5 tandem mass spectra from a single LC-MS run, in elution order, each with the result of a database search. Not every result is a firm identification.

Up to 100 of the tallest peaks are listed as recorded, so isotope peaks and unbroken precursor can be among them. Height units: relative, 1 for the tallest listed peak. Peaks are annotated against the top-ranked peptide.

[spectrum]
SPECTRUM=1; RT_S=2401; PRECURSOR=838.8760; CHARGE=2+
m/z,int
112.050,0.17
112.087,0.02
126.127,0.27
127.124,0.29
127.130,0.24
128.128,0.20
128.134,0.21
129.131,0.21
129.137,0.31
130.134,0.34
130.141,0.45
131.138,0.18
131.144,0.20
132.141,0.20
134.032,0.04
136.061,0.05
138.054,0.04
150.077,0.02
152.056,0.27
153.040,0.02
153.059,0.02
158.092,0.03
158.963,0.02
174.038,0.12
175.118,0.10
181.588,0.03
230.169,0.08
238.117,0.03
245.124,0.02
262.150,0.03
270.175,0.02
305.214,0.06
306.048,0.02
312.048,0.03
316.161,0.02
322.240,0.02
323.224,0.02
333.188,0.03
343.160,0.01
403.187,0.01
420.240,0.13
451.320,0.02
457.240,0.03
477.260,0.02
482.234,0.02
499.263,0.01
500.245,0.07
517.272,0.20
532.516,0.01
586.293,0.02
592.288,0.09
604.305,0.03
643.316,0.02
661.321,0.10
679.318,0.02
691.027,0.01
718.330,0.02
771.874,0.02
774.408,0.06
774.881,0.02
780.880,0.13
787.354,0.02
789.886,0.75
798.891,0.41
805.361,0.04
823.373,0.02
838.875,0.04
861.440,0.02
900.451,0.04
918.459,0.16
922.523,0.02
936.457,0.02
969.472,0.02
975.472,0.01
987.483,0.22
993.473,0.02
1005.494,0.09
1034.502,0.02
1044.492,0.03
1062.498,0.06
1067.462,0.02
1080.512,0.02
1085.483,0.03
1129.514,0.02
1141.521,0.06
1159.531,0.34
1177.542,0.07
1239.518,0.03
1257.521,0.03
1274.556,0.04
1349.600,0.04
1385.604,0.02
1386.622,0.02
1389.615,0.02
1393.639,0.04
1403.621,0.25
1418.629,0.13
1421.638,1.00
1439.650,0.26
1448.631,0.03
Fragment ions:
| m/z | ion |
|---|---|
| 789.886 | p-H3PO4++ |
| 130.141 | reporter |
| 1159.531 | y13-H3PO4 |
| 130.134 | reporter |
| 129.137 | reporter |
| 127.124 | reporter |
| 126.127 | reporter |
| 127.130 | reporter |
| 987.483 | y11-H3PO4 |
| 129.131 | reporter |
| 128.134 | reporter |
| 128.128 | reporter |
| 517.272 | y5 |
| 131.144 | reporter |
| 132.141 | reporter |
| 131.138 | reporter |
| 918.459 | y10 |
| 420.240 | b1 |
| 661.321 | y7 |
| 175.118 | y1 |
| 592.288 | b3 |
| 500.245 | y5-NH3 |
| 305.214 | tag ion |
| 774.408 | y8 |
| 1062.498 | b9-H3PO4 |
| 900.451 | y10-H2O |
| 805.361 | b6-H3PO4 |
| 838.875 | p++ |
| 604.305 | y6 |
| 1257.521 | b10 |
| 333.188 | y3 |
| 262.150 | y2 |
| 158.092 | y1-NH3 |
| 1239.518 | b10-H2O |
| 316.161 | y3-NH3 |
| 861.440 | y9 |
| 586.293 | y6-H2O |
| 245.124 | y2-NH3 |
| 718.330 | b5-H3PO4 |
| 477.260 | b2 |
| 112.087 | R-NH3 immonium |
| 643.316 | y7-H2O |
| 975.472 | b8-H3PO4 |
| 343.160 | SPSA internal |
| 499.263 | y5-H2O |
Best hit: [TMTpro]-DGDS[Phospho]GSLGSPSASR (probable); else [TMTpro]-DGDSGS[Phospho]LGSPSASR (outside chance)
The doubt is over which residue is modified.
Calculated mass: 1675.7375 Da; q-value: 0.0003

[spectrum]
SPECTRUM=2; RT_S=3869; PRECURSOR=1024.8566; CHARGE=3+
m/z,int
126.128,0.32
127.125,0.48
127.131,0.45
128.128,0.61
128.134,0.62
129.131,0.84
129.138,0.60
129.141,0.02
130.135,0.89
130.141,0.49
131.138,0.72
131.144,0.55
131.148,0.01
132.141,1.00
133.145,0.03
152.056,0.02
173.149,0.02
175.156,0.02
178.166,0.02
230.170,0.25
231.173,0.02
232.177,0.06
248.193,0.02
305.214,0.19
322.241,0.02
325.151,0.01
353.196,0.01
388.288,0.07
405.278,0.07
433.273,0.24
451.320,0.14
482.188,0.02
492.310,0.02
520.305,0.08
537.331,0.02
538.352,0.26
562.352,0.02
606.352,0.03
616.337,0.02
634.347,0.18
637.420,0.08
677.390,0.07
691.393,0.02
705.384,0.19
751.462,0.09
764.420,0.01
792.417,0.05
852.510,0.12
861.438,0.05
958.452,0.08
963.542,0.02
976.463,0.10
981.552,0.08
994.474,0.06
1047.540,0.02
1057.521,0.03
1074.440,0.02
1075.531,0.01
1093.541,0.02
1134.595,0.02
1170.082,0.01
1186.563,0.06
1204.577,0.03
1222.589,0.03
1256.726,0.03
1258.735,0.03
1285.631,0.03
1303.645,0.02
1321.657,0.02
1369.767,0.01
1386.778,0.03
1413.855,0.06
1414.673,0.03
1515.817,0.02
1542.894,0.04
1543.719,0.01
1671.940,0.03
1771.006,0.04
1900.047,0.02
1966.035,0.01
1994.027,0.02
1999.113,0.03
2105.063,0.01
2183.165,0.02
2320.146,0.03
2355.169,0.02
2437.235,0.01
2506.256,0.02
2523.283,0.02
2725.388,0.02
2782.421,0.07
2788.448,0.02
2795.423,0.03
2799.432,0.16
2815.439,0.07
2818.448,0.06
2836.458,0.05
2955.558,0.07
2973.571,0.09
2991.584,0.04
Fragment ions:
| m/z | ion |
|---|---|
| 132.141 | reporter |
| 130.135 | reporter |
| 129.131 | reporter |
| 131.138 | reporter |
| 128.134 | reporter |
| 128.128 | reporter |
| 129.138 | reporter |
| 131.144 | reporter |
| 130.141 | reporter |
| 127.125 | reporter |
| 127.131 | reporter |
| 126.128 | reporter |
| 538.352 | y2 |
| 433.273 | b1 |
| 305.214 | tag ion |
| 705.384 | b4 |
| 634.347 | b3 |
| 451.320 | y1 |
| 852.510 | y5 |
| 976.463 | b7-H3PO4 |
| 751.462 | y4 |
| 520.305 | b2 |
| 637.420 | y3 |
| 981.552 | y6 |
| 677.390 | a4 |
| 405.278 | a1 |
| 1413.855 | y7 |
| 792.417 | b5 |
| 861.438 | b6-H3PO4 |
| 1542.894 | y8 |
| 1771.006 | y10 |
| 1204.577 | b9-H3PO4 |
| 1671.940 | y9 |
| 1999.113 | y12 |
| 133.145 | reporter |
| 606.352 | a3 |
| 963.542 | y6-H2O |
| 492.310 | a2 |
| 1900.047 | y11 |
| 1074.440 | b7 |
| 2183.165 | y14-H3PO4 |
| 562.352 | EK[TMTpro] internal |
| 691.393 | EEK[TMTpro] internal |
| 1994.027 | b13-H3PO4 |
| 616.337 | b3-H2O |
| 1303.645 | b10-H3PO4 |
| 129.141 | reporter |
| 1075.531 | b8-H3PO4 |
| 764.420 | a5 |
| 131.148 | reporter |
| 2437.235 | b17-H3PO4 |
Best hit: [TMTpro]-QSNASS[Phospho]DVEVEEK[TMTpro]ETNVSK[TMTpro] (secure)
Calculated mass: 3071.5482 Da; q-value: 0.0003

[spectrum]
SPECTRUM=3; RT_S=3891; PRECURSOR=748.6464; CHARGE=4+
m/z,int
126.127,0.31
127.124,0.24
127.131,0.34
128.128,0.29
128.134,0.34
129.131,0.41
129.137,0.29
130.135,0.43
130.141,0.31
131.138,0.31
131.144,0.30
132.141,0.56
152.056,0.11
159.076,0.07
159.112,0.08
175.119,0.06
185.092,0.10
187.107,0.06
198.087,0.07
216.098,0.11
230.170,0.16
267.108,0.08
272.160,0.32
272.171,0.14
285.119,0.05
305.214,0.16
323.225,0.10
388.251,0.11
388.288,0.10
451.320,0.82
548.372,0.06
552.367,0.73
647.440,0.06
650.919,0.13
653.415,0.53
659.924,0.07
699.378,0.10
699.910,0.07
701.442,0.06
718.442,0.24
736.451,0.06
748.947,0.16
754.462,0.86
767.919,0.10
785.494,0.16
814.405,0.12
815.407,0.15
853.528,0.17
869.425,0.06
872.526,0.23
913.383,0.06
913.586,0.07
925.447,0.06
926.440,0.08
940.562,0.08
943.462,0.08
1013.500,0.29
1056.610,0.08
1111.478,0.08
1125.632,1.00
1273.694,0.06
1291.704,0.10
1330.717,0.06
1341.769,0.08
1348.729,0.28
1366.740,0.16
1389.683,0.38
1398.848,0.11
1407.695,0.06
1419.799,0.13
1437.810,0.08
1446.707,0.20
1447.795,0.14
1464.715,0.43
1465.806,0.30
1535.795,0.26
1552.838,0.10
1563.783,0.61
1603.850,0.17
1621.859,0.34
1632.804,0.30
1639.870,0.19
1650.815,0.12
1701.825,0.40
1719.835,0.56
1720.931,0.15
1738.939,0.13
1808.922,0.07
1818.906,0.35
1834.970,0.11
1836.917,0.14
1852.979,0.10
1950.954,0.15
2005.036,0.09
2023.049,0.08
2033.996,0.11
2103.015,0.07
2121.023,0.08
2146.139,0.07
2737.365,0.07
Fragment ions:
| m/z | ion |
|---|---|
| 1125.632 | b9-H3PO4 |
| 754.462 | y4 |
| 451.320 | y1 |
| 552.367 | y2 |
| 1563.783 | b13 |
| 132.141 | reporter |
| 1719.835 | b15-H2O |
| 653.415 | y3 |
| 130.135 | reporter |
| 1464.715 | b12 |
| 129.131 | reporter |
| 1389.683 | b11-H2O |
| 1818.906 | b16-H2O |
| 127.131 | reporter |
| 128.134 | reporter |
| 131.138 | reporter |
| 126.127 | reporter |
| 130.141 | reporter |
| 131.144 | reporter |
| 1465.806 | b13-H3PO4 |
| 1632.804 | b14-H2O |
| 129.137 | reporter |
| 128.128 | reporter |
| 1535.795 | a13 |
| 127.124 | reporter |
| 872.526 | b6 |
| 1446.707 | b12-H2O |
| 1639.870 | b15-H3PO4 |
| 853.528 | y5 |
| 785.494 | b5 |
| 1366.740 | b12-H3PO4 |
| 305.214 | tag ion |
| 1950.954 | b17 |
| 1836.917 | b16 |
| 1738.939 | b16-H3PO4 |
| 1650.815 | b14 |
| 216.098 | NT internal |
| 2033.996 | b18-H2O |
| 1852.979 | b17-H3PO4 |
| 1552.838 | b14-H3PO4 |
| 185.092 | SP internal |
| 2121.023 | b19-H2O |
| 159.112 | VS-CO internal |
| 1056.610 | b8 |
| 940.562 | y6 |
| 1808.922 | a16 |
| 2103.015 | y18-NH3 |
| 198.087 | NT-H2O internal |
| 736.451 | y4-H2O |
| 187.107 | VS internal |
| 869.425 | b15++ |
| 1407.695 | b11 |
Best hit: [TMTpro]-GRAPVSPSS[Phospho]PSGVSSVNTSVTTTK[TMTpro] (probable)
Calculated mass: 2990.5571 Da; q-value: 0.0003

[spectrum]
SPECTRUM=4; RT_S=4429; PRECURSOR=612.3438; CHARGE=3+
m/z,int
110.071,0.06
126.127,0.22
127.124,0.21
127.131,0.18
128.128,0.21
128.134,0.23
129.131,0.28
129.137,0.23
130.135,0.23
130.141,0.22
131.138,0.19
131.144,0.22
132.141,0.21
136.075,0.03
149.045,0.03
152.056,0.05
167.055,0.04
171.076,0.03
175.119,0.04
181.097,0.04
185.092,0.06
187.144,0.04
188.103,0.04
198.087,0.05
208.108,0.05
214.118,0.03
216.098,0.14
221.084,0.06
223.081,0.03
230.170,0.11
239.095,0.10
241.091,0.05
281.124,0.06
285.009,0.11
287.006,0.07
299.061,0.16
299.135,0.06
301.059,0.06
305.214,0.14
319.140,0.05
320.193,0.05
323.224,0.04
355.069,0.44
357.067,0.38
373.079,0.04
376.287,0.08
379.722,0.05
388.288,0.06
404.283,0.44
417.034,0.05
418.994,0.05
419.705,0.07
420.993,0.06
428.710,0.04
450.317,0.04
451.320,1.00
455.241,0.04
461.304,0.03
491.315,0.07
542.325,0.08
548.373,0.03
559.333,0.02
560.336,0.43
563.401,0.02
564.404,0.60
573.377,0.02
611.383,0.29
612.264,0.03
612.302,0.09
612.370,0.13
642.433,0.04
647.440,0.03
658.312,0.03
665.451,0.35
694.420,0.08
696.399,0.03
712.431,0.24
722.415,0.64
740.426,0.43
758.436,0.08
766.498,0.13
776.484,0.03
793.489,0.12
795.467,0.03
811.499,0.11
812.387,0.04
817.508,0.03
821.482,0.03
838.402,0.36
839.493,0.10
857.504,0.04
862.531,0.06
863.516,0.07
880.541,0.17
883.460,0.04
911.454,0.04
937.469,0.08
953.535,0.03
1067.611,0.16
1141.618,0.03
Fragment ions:
| m/z | ion |
|---|---|
| 451.320 | y1 |
| 564.404 | y2 |
| 404.283 | b1 |
| 560.336 | b3-H3PO4 |
| 838.402 | b5-H2O |
| 665.451 | y3 |
| 129.131 | reporter |
| 130.135 | reporter |
| 128.134 | reporter |
| 129.137 | reporter |
| 126.127 | reporter |
| 130.141 | reporter |
| 131.144 | reporter |
| 132.141 | reporter |
| 127.124 | reporter |
| 128.128 | reporter |
| 131.138 | reporter |
| 127.131 | reporter |
| 880.541 | y5 |
| 305.214 | tag ion |
| 216.098 | NT internal |
| 766.498 | y4 |
| 937.469 | b6-H2O |
| 758.436 | b5-H3PO4 |
| 376.287 | a1 |
| 863.516 | y5-NH3 |
| 491.315 | b2 |
| 862.531 | y5-H2O |
| 198.087 | NT-H2O internal |
| 188.103 | NT-CO internal |
| 857.504 | b6-H3PO4 |
| 658.312 | b3 |
| 647.440 | y3-H2O |
| 214.118 | VN internal |
Best hit: [TMTpro]-VSS[Phospho]PTVNTTLK[TMTpro] (secure)
Calculated mass: 1834.0098 Da; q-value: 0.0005

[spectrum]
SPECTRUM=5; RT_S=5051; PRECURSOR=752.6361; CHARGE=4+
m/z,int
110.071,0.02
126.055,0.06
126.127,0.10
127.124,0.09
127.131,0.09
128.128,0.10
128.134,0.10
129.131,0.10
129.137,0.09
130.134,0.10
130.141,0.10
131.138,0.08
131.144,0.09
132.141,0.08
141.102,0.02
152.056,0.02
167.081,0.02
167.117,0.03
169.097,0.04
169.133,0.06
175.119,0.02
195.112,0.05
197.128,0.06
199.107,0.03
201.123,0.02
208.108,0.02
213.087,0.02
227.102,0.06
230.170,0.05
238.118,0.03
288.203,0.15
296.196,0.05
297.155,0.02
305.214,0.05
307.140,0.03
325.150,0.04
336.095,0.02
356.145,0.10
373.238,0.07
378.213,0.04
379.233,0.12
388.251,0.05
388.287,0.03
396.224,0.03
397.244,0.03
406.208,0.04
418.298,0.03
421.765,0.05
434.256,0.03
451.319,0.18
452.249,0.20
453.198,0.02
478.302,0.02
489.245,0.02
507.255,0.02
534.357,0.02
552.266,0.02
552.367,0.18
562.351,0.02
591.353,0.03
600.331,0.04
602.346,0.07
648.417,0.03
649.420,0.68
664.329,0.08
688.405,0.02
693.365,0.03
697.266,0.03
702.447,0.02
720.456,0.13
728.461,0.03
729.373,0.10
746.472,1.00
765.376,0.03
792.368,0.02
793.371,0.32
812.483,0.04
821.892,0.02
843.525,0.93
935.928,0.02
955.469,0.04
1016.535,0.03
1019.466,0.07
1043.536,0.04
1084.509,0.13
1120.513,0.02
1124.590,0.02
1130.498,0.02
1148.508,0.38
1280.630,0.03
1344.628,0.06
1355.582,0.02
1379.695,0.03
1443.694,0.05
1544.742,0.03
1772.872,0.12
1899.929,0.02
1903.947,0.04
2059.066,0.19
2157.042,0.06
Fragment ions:
| m/z | ion |
|---|---|
| 746.472 | y4 |
| 843.525 | y5 |
| 649.420 | y3 |
| 1148.508 | b7 |
| 793.371 | b4 |
| 452.249 | b1 |
| 451.319 | y1 |
| 552.367 | y2 |
| 1084.509 | b7-CH4SO |
| 128.128 | reporter |
| 729.373 | b4-CH4SO |
| 130.141 | reporter |
| 128.134 | reporter |
| 129.131 | reporter |
| 130.134 | reporter |
| 126.127 | reporter |
| 356.145 | EPE internal |
| 129.137 | reporter |
| 127.124 | reporter |
| 127.131 | reporter |
| 131.144 | reporter |
| 664.329 | b3 |
| 132.141 | reporter |
| 131.138 | reporter |
| 1019.466 | b6 |
| 197.128 | PV internal |
| 1344.628 | b9 |
| 169.133 | PV-CO internal |
| 227.102 | EP internal |
| 1443.694 | b10 |
| 305.214 | tag ion |
| 195.112 | PP internal |
| 296.196 | PVV internal |
| 600.331 | b3-CH4SO |
| 169.097 | PA internal |
| 955.469 | b6-CH4SO |
| 199.107 | PT internal |
| 167.117 | PP-CO internal |
| 697.266 | PDEPEE internal |
| 397.244 | PVVT internal |
| 1544.742 | b11 |
| 1379.695 | b10-CH4SO |
| 1280.630 | b9-CH4SO |
| 765.376 | a4 |
| 728.461 | y4-H2O |
| 1130.498 | b7-H2O |
| 201.123 | VT internal |
| 336.095 | S[Phospho]PA internal |
| 552.266 | PEEPV internal |
| 141.102 | PA-CO internal |
| 1120.513 | a7 |
| 453.198 | PEEP internal |
| 213.087 | PD internal |
| 534.357 | y2-H2O |
Best hit: [TMTpro]-M[Oxidation]PDEPEEPVVTVSS[Phospho]PAVPPPTK[TMTpro] (favoured); else [TMTpro]-M[Oxidation]PDEPEEPVVTVS[Phospho]SPAVPPPTK[TMTpro] (outside chance)
The doubt is over which residue is modified.

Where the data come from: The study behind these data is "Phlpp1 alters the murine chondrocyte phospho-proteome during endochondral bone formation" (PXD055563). The sample derives from Mus musculus. The sample: material: chondrocytes; extract: phosphopeptide enriched (Fe-NTA); fraction: 02. Peptides were produced with trypsin as the protease. MS used: Orbitrap Fusion Lumos.